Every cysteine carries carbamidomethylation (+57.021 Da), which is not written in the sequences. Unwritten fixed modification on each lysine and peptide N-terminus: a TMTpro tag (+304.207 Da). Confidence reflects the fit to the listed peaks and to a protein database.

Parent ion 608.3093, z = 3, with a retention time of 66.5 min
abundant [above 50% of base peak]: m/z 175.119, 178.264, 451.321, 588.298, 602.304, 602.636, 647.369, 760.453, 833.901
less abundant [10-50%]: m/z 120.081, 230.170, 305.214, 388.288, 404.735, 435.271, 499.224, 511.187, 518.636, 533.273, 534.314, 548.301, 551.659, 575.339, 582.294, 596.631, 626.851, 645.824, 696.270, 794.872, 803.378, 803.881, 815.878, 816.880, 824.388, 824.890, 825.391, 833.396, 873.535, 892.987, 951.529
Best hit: no peptide assigned

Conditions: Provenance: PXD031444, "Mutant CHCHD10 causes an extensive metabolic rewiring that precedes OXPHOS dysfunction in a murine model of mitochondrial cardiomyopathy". Source organism: Mus musculus. The sample: material: heart. Digestion of the proteins employed trypsin. Acquisition: HCD on Orbitrap Fusion Lumos.